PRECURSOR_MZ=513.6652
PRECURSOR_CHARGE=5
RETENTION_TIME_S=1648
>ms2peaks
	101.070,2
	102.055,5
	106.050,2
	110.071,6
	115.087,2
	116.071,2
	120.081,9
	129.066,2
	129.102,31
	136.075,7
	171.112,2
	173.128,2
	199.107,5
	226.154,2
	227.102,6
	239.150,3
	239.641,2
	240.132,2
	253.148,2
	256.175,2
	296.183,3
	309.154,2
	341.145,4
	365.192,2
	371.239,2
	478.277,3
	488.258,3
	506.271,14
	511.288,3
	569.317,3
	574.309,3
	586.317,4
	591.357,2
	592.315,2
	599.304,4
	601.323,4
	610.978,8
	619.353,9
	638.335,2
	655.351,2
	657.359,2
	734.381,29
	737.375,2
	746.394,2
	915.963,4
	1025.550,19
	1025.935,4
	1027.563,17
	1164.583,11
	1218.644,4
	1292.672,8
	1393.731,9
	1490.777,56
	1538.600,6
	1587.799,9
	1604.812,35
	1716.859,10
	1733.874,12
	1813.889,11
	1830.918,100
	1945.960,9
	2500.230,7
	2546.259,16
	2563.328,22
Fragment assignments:
1164.583 y10
1292.672 y11
1393.731 y12
1490.777 y13
1604.812 y14
1733.874 y15
1830.918 y16
915.963 y16 2+
610.978 y16 3+
1945.960 y17
256.175 b2
506.271 b4
619.353 b5
734.381 b6
638.335 y11-NH3 2+
737.375 y13-NH3 2+
1587.799 y14-NH3
1716.859 y15-NH3
1813.889 y16-NH3
239.150 b2-NH3
120.081 b2-NH3 2+
488.258 b4-H2O
478.277 a4
591.357 a5
171.112 int. PT-CO
199.107 int. PT
227.102 int. PE
341.145 int. PEN
102.055 imm(E)
136.075 imm(Y)
Matches:
* VRYSLDPENPTKSC[+57.0215]KSRGSNLR | 90%
Molecular formula: C106H178N36O36S | Taxon: Homo sapiens | Observed mass: 2563.290 Da

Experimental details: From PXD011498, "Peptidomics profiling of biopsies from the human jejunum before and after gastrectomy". Organism: Homo sapiens. The study asks whether the peptide hormone content of the human jejunum changes after total gastrectomy, which could explain the raised plasma GLP-1 and PYY seen after surgery. Jejunal biopsies taken at surgery were compared with endoscopic biopsies from the same site after surgery, using intact-peptide LC-MS/MS. Conditions of this sample: material: jejunum biopsy tissue; extract: peptides, guanidine HCl homogenate, acetonitrile precipitation, HLB solid phase extraction, reduced and alkylated. The peptides were analyzed without enzymatic digestion. Analysis was carried out on Q Exactive.